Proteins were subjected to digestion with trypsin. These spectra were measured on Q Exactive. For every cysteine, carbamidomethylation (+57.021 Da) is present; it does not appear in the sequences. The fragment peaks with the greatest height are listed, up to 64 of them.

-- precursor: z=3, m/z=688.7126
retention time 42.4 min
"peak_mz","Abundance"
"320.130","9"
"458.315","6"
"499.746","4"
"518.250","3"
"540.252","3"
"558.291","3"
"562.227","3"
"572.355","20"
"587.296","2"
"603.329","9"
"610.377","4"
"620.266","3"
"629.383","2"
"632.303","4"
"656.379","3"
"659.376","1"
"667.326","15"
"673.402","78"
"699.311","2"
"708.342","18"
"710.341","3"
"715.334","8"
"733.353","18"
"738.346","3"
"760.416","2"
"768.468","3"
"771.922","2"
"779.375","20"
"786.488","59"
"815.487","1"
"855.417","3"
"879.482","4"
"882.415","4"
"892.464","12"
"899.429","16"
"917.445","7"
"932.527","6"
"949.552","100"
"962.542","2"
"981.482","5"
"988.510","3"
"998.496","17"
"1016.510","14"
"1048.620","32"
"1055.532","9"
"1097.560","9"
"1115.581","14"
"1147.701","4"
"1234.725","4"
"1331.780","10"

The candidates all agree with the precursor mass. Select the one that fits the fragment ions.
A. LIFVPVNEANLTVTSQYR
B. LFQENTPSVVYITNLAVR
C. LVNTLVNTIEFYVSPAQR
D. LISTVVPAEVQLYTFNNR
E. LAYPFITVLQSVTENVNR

Candidate B. How many b and y ions does each candidate match? 0 for A, 14 for B, 1 for C, 1 for D and 0 for E.

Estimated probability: 99%
Annotated peaks: y4 (458.315), y5 (572.355), b5 (632.303), y6-NH3 (656.379), internal PSVVYI (659.376), y6 (673.402), b6 (733.353), y7-H2O (768.468), y7 (786.488), b8-H2O (899.429), b8 (917.445), y8-NH3 (932.527), y8 (949.552), a9 (988.510), b9-H2O (998.496), b9 (1016.510), y9 (1048.620), b10-H2O (1097.560), b10 (1115.581), y10 (1147.701), y11 (1234.725), y12 (1331.780)